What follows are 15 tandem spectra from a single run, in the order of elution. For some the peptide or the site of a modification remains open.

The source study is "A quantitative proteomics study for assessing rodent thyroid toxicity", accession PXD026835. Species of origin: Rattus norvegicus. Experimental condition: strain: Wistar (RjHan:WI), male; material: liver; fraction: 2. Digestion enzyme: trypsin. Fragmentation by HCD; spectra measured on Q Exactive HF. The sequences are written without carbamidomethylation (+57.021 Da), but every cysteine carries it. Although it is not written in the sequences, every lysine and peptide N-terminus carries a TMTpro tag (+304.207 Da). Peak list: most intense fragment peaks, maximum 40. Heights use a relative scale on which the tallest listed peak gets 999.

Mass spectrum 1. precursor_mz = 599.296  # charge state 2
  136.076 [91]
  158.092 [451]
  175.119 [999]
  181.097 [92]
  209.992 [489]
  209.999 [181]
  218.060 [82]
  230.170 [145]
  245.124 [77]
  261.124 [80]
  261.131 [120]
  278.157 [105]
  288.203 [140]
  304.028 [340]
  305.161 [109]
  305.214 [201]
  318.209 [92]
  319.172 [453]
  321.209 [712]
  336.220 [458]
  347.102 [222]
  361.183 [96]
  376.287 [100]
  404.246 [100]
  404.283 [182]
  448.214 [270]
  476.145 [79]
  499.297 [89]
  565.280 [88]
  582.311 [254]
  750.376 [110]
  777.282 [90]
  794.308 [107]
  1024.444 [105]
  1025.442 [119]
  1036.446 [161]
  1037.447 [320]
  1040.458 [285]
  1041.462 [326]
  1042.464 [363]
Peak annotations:
y(1) +R: 175.12
y(3) +GS: 319.17
y(4) +E: 448.21
y(7) +CGE: 794.31
b(1) +V: 404.28
b(4) +CGE: 750.38
y(1)-NH3: 158.09
y(2)-NH3: 245.12
y(7)-NH3: 777.28
a(1): 376.29
int CGE: 347.10
int CGEE: 476.15
cleaved tag: 305.21
Candidates, best first:
1. VCGEEGSR | 98%
Mods: only the fixed ones
Share of listed intensity explained: 38%
Bond coverage: 4 of 7
Observed mass: 1196.577 Da
Stretches of unproven order: C2-E4, G6-S7

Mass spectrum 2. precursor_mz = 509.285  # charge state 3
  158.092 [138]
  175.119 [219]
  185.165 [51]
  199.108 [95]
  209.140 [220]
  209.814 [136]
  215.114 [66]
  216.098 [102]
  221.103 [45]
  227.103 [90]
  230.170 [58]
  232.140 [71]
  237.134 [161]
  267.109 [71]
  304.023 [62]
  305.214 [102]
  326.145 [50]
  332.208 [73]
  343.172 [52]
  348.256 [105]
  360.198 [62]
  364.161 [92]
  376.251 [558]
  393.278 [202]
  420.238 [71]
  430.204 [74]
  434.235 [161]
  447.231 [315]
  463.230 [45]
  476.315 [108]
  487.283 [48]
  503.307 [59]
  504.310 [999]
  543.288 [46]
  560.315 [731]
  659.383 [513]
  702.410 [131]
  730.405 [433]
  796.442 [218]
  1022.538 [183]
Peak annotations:
y(1) +R: 175.12
y(2) +G: 232.14
y(3) +Q: 360.20
y(4) +S: 447.23
y(5) +I: 560.32
y(6) +V: 659.38
y(7) +H: 796.44
y(9) +PE: 1022.54
b(1) +A: 376.25
b(2) +Q: 504.31
b(4) +PE: 730.41
b(5)++ +H: 434.24
y(1)-NH3: 158.09
y(2)-NH3: 215.11
y(3)-NH3: 343.17
y(4)-NH3: 430.20
y(5)-NH3: 543.29
b(2)-NH3: 487.28
a(1): 348.26
a(2): 476.32
a(4): 702.41
int PE-CO: 199.11
int HV-CO: 209.14
int SQ: 216.10
int PE: 227.10
int HV: 237.13
int EH: 267.11
int PEH: 364.16
int PEHV: 463.23
cleaved tag: 305.21
Candidates, best first:
1. AQPEHVISQGR | 99%
Mods: only the fixed ones
Share of listed intensity explained: 88%
Bond coverage: 9 of 10
Observed mass: 1524.833 Da
Stretches of unproven order: P3-E4

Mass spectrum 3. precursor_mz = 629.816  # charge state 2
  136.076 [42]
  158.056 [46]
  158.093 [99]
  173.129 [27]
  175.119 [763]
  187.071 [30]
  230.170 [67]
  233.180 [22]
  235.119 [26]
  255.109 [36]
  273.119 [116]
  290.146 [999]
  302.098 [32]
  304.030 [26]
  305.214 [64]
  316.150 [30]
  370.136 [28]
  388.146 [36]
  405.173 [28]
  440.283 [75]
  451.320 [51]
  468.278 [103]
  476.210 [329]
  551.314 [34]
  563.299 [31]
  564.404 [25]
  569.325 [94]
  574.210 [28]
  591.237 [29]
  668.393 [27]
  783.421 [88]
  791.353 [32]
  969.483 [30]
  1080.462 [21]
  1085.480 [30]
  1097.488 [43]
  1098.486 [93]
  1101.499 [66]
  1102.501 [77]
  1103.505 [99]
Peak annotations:
y(1) +R: 175.12
y(2) +D: 290.15
y(3) +D: 405.17
y(4) +A: 476.21
y(5) +D: 591.24
y(7) +TV: 791.35
b(1) +Y: 468.28
b(2) +T: 569.33
b(3) +V: 668.39
b(4) +D: 783.42
b(6) +AD: 969.48
y(1)-NH3: 158.09
y(2)-NH3: 273.12
y(3)-NH3: 388.15
y(5)-NH3: 574.21
b(2)-H2O: 551.31
a(1): 440.28
int DA: 187.07
int DAD: 302.10
int TVD: 316.15
Y immonium: 136.08
cleaved tag: 305.21
Candidates, best first:
1. YTVDADDR | 99%
Mods: only the fixed ones
Share of listed intensity explained: 79%
Bond coverage: 7 of 7
Observed mass: 1257.617 Da
Stretches of unproven order: none

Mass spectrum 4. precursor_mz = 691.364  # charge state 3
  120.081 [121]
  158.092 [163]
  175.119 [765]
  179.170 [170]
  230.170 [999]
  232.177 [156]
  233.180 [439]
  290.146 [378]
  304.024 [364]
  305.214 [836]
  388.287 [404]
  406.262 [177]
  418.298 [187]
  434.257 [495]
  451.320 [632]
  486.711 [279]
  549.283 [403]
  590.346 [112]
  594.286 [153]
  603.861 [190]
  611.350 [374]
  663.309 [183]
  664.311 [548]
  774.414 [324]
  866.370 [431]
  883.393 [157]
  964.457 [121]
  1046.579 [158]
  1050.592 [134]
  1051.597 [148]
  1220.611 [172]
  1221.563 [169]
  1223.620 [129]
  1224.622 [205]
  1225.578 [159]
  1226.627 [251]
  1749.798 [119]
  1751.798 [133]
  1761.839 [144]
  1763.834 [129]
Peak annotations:
y(1) +K: 451.32
y(2) +C: 611.35
y(3) +Y: 774.41
y(4)++ +K: 603.86
b(1) +E: 434.26
b(2) +D: 549.28
b(3) +D: 664.31
b(5) +SD: 866.37
a(1): 406.26
cleaved tag: 305.21
Candidates, best first:
1. EDDSDKYCK | 99%
Mods: only the fixed ones
Share of listed intensity explained: 38%
Bond coverage: 7 of 8
Observed mass: 2071.070 Da
Stretches of unproven order: S4-D5

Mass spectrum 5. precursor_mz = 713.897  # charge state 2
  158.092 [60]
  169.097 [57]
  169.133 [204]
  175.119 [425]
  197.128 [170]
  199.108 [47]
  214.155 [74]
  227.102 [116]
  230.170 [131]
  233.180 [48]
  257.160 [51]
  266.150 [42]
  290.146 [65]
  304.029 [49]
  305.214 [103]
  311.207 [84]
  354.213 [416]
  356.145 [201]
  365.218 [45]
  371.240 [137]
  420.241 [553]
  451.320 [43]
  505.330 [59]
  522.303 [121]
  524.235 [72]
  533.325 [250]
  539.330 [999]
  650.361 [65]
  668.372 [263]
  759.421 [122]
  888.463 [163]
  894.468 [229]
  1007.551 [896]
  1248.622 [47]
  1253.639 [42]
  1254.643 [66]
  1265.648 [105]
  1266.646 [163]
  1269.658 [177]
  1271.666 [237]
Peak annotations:
y(1) +R: 175.12
y(3) +PV: 371.24
y(5) +PA: 539.33
y(6) +E: 668.37
y(8) +PE: 894.47
y(9) +L: 1007.55
b(1) +D: 420.24
b(2) +L: 533.33
b(4) +PE: 759.42
b(5) +E: 888.46
y(1)-NH3: 158.09
y(2)-NH3: 257.16
y(3)-NH3: 354.21
y(5)-NH3: 522.30
y(6)-H2O: 650.36
a(2): 505.33
int PA: 169.10
int PV-CO: 169.13
int PV: 197.13
int PE-CO: 199.11
int PE: 227.10
int PAP: 266.15
int PEE: 356.15
int PAPV: 365.22
int PEEPA: 524.24
cleaved tag: 305.21
Candidates, best first:
1. DLPEEPAPVR | 99%
Mods: only the fixed ones
Share of listed intensity explained: 82%
Bond coverage: 6 of 9
Observed mass: 1425.779 Da
Stretches of unproven order: P3-E4, P6-A7, P8-V9

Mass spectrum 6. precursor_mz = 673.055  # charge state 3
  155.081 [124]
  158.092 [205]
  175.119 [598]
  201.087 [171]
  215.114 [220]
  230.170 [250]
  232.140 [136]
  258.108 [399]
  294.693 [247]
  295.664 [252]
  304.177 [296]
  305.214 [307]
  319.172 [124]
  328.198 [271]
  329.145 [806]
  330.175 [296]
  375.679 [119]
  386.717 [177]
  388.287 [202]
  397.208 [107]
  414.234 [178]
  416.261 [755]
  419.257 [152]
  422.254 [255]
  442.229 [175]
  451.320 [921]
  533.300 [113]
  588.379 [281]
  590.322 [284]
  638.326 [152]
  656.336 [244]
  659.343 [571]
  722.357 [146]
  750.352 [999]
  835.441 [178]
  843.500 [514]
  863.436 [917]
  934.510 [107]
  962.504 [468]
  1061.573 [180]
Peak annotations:
y(1) +K: 451.32
y(2) +H: 588.38
y(2)++: 294.69
y(5) +PGT: 843.50
y(5)++: 422.25
b(1) +N: 419.26
b(2) +N: 533.30
b(3) +G: 590.32
b(4) +C: 750.35
b(5) +L: 863.44
b(6) +V: 962.50
b(7) +V: 1061.57
a(4): 722.36
a(5): 835.44
a(6): 934.51
int PG: 155.08
cleaved tag: 305.21
Candidates, best first:
1. NNGCLVVLPGTHK | 99%
Mods: only the fixed ones
Share of listed intensity explained: 48%
Bond coverage: 10 of 12
Observed mass: 2016.143 Da
Stretches of unproven order: P9-T11

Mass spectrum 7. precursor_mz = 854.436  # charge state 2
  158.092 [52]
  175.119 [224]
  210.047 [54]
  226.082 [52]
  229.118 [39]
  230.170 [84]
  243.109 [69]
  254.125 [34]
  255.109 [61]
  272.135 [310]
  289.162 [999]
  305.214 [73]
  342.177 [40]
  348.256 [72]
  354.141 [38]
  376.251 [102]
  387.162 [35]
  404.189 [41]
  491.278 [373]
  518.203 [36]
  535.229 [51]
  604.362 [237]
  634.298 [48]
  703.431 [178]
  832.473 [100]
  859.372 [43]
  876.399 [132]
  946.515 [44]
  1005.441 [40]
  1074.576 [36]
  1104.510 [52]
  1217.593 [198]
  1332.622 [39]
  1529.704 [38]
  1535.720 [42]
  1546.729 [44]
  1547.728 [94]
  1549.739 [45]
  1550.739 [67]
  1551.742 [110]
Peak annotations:
y(1) +R: 175.12
y(2) +N: 289.16
y(3) +D: 404.19
y(4) +M: 535.23
y(5) +V: 634.30
y(7) +NQ: 876.40
y(8) +E: 1005.44
y(9) +V: 1104.51
y(10) +I: 1217.59
y(11) +D: 1332.62
b(1) +A: 376.25
b(2) +D: 491.28
b(3) +I: 604.36
b(4) +V: 703.43
b(5) +E: 832.47
b(6) +N: 946.52
b(7) +Q: 1074.58
y(1)-NH3: 158.09
y(2)-NH3: 272.14
y(3)-NH3: 387.16
y(4)-NH3: 518.20
y(7)-NH3: 859.37
a(1): 348.26
int DI: 229.12
int NQ: 243.11
int NQV: 342.18
cleaved tag: 305.21
Candidates, best first:
1. ADIVENQVMDNR | 99%
Mods: only the fixed ones
Share of listed intensity explained: 83%
Bond coverage: 11 of 11
Observed mass: 1706.857 Da
Stretches of unproven order: none

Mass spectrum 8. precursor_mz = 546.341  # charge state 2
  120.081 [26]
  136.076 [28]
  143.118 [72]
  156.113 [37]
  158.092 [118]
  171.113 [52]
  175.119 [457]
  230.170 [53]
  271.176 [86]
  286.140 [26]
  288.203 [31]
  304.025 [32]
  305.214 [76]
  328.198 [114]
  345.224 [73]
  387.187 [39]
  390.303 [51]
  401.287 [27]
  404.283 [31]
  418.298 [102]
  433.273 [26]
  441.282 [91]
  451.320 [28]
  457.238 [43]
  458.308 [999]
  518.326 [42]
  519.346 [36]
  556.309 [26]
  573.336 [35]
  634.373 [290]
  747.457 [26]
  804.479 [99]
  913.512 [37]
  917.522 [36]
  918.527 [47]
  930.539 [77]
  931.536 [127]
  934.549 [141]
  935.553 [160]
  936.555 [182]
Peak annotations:
y(1) +R: 175.12
y(2) +I: 288.20
y(3) +G: 345.22
y(4) +I: 458.31
y(5) +D: 573.34
b(1) +L: 418.30
b(2) +T: 519.35
b(3) +D: 634.37
b(4) +I: 747.46
b(5) +G: 804.48
y(1)-NH3: 158.09
y(2)-NH3: 271.18
y(3)-NH3: 328.20
y(4)-NH3: 441.28
y(5)-NH3: 556.31
a(1): 390.30
int IG-CO: 143.12
int IG: 171.11
int DIG: 286.14
int TDIG: 387.19
cleaved tag: 305.21
Candidates, best first:
1. LTDIGIR | 99%
Mods: only the fixed ones
Share of listed intensity explained: 71%
Bond coverage: 6 of 6
Observed mass: 1090.667 Da
Stretches of unproven order: none

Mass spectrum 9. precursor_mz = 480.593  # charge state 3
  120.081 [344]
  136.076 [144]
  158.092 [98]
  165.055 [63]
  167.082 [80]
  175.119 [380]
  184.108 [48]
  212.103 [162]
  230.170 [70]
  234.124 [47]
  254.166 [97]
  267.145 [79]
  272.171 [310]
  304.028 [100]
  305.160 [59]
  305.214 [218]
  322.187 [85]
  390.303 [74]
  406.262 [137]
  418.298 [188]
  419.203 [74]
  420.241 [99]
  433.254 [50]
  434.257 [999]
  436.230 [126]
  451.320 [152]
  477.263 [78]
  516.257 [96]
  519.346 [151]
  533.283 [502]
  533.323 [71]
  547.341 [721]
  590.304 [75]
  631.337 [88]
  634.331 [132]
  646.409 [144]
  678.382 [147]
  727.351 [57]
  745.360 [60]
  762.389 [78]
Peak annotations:
y(1) +R: 175.12
y(2) +F: 322.19
y(3) +N: 436.23
y(4) +P: 533.28
y(4)++: 267.15
y(5) +T: 634.33
y(6) +Q: 762.39
b(1) +E: 434.26
b(2) +L: 547.34
b(3) +M: 678.38
y(1)-NH3: 158.09
y(2)-NH3: 305.16
y(3)-NH3: 419.20
y(4)-NH3: 516.26
y(6)-NH3: 745.36
a(1): 406.26
a(2): 519.35
int PN-CO: 184.11
int PN: 212.10
F immonium: 120.08
cleaved tag: 305.21
Candidates, best first:
1. ELMQTPNFR | 99%
Mods: only the fixed ones
Share of listed intensity explained: 70%
Bond coverage: 8 of 8
Observed mass: 1438.757 Da
Stretches of unproven order: none

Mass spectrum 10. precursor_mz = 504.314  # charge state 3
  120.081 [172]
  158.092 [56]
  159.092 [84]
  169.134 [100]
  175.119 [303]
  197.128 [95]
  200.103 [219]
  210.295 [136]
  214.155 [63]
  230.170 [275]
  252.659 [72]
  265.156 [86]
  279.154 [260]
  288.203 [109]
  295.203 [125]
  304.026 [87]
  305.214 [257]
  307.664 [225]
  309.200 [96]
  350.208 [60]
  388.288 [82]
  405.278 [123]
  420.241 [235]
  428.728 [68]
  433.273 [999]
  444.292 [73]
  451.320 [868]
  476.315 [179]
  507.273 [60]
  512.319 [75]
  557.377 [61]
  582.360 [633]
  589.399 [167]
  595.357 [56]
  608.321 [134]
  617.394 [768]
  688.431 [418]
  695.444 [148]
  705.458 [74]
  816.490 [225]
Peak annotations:
y(1) +K: 451.32
y(2) +M: 582.36
y(3) +L: 695.44
b(1) +Q: 433.27
b(3) +AI: 617.39
b(4) +A: 688.43
b(5) +Q: 816.49
a(1): 405.28
a(2): 476.32
a(3): 589.40
int AQ: 200.10
cleaved tag: 305.21
Candidates, best first:
1. QAIAQLMK | 99%
Mods: only the fixed ones
Share of listed intensity explained: 60%
Bond coverage: 6 of 7
Observed mass: 1509.920 Da
Stretches of unproven order: A2-I3

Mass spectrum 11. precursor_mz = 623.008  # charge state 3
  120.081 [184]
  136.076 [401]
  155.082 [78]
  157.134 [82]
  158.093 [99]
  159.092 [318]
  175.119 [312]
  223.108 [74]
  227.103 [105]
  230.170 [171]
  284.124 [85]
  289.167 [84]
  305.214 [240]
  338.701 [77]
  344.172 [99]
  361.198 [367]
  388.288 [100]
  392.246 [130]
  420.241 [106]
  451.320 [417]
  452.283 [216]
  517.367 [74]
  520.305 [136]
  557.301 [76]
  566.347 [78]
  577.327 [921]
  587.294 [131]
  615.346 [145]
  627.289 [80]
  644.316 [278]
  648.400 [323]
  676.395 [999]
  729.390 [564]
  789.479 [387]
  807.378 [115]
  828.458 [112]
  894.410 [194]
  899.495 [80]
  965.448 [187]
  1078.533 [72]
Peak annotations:
y(1) +R: 175.12
y(2) +W: 361.20
y(4) +PE: 587.29
y(5) +G: 644.32
y(6) +Y: 807.38
y(7) +S: 894.41
y(8) +A: 965.45
y(9) +L: 1078.53
b(1) +S: 392.25
b(2) +Q: 520.31
b(3) +G: 577.33
b(4) +V: 676.40
b(5) +I: 789.48
y(1)-NH3: 158.09
y(2)-NH3: 344.17
y(5)-NH3: 627.29
a(4): 648.40
int GP: 155.08
int PE: 227.10
int GPE: 284.12
Y immonium: 136.08
W immonium: 159.09
cleaved tag: 305.21
Candidates, best first:
1. SQGVILASYGPEWR | 99%
Mods: only the fixed ones
Share of listed intensity explained: 70%
Bond coverage: 12 of 13
Observed mass: 1866.002 Da
Stretches of unproven order: P11-E12

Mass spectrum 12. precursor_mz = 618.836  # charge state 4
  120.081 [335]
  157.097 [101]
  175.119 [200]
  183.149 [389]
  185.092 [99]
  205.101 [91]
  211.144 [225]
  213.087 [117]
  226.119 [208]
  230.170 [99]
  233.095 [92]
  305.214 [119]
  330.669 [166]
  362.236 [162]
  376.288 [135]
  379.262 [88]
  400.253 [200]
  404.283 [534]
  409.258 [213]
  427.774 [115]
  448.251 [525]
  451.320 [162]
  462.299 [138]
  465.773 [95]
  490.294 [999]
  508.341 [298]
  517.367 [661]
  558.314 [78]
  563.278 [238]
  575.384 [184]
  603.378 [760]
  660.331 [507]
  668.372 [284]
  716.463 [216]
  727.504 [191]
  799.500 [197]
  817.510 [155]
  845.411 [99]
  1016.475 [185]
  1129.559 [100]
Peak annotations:
y(1) +R: 175.12
y(4) +TTA: 448.25
y(5) +D: 563.28
y(6) +P: 660.33
y(6)++: 330.67
y(9) +GGA: 845.41
y(11) +GN: 1016.48
y(12) +I: 1129.56
b(1) +G: 362.24
b(2) +Q: 490.29
b(3) +I: 603.38
b(4) +L: 716.46
b(5) +T: 817.51
b(5)-H2O: 799.50
a(2): 462.30
a(3): 575.38
int PI-CO: 183.15
int PD-CO: 185.09
int TM-CO: 205.10
int PI: 211.14
int PD: 213.09
int GAP: 226.12
int TM: 233.10
cleaved tag: 305.21
Candidates, best first:
1. GQILTMANPIIGNGGAPDTTAR | 99%
Mods: only the fixed ones
Share of listed intensity explained: 63%
Bond coverage: 12 of 21
Observed mass: 2471.315 Da
Stretches of unproven order: M6-I10, G12-N13, G14-A16, T19-A21

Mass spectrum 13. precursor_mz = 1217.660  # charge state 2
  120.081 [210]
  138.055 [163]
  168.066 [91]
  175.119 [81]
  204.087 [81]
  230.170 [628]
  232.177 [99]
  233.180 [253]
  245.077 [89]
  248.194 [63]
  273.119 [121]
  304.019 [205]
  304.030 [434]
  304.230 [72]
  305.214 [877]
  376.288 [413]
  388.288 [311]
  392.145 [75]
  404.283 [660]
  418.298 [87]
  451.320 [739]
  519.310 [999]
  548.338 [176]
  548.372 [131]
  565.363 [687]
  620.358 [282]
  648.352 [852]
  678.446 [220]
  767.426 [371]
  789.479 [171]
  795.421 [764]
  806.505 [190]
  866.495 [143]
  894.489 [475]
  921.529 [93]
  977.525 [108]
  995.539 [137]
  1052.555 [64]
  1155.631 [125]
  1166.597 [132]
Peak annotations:
y(1) +K: 451.32
y(2) +N: 565.36
y(3) +I: 678.45
y(4) +Q: 806.51
y(5) +D: 921.53
y(7) +SF: 1155.63
b(1) +V: 404.28
b(2) +D: 519.31
b(3) +E: 648.35
b(4) +F: 795.42
b(5) +V: 894.49
b(6) +T: 995.54
b(7) +G: 1052.56
b(8) +N: 1166.60
y(2)-NH3: 548.34
y(4)-NH3: 789.48
b(6)-H2O: 977.53
a(1): 376.29
a(3): 620.36
a(4): 767.43
a(5): 866.50
int DE: 245.08
int TGN: 273.12
int DEF: 392.15
F immonium: 120.08
cleaved tag: 305.21
Candidates, best first:
1. VDEFVTGNLSFDQINK | 99%
Mods: only the fixed ones
Share of listed intensity explained: 77%
Bond coverage: 14 of 15
Observed mass: 2433.305 Da
Stretches of unproven order: S10-F11

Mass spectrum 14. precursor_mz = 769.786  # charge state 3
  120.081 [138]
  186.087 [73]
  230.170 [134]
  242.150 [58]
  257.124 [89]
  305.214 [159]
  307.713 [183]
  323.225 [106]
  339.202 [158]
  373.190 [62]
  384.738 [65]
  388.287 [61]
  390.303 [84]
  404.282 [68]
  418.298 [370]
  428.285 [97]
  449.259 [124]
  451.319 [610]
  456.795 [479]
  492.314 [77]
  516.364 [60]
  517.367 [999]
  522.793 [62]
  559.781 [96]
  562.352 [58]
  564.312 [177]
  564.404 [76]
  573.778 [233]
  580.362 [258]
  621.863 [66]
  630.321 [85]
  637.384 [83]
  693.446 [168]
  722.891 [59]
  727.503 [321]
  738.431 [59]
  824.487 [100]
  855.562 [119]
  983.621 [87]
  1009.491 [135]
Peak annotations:
y(1) +K: 451.32
y(2) +E: 580.36
y(3) +L: 693.45
y(4) +M: 824.49
b(1) +I: 418.30
b(2) +V: 517.37
b(4) +PL: 727.50
b(5) +Q: 855.56
b(7) +GA: 983.62
y(2)-H2O: 562.35
a(1): 390.30
int QG: 186.09
int LQ: 242.15
int QGA: 257.12
int PLQ: 339.20
int QML: 373.19
cleaved tag: 305.21
Candidates, best first:
1. IVPLQGAQMLQMLEK | 99%
Mods: only the fixed ones
Share of listed intensity explained: 58%
Bond coverage: 9 of 14
Observed mass: 2306.336 Da
Stretches of unproven order: P3-L4, G6-A7, Q8-Q11

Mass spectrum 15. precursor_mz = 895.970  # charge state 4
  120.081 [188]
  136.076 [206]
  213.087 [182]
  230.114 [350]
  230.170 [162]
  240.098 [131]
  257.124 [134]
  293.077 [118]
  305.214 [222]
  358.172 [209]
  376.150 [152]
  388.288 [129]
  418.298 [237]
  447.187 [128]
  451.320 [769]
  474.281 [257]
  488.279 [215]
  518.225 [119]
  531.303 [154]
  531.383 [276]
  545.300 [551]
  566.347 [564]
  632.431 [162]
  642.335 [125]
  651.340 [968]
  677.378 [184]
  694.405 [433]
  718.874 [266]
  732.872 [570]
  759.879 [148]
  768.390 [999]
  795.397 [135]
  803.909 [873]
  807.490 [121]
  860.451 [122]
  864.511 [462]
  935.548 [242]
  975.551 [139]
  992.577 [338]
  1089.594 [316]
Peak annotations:
y(1) +K: 451.32
y(2) +D: 566.35
y(3) +Q: 694.41
y(4) +L: 807.49
y(5) +G: 864.51
y(6) +A: 935.55
b(1) +L: 418.30
b(2) +L: 531.38
b(3) +T: 632.43
y(3)-NH3: 677.38
b(6)-CH4SO: 975.55
b(7)-CH4SO: 1089.59
int TQQ: 358.17
int PDY: 376.15
int PDYA: 447.19
int PDYAA: 518.23
F immonium: 120.08
Y immonium: 136.08
cleaved tag: 305.21
Candidates, best first:
1. LLTM[+15.9949]EMNPDYAAITQQMLNFAGLQDK | 40%
2. LLTMEM[+15.9949]NPDYAAITQQMLNFAGLQDK | 40%
3. LLTMEMNPDYAAITQQM[+15.9949]LNFAGLQDK | 10%
Observed mass: 3579.851 Da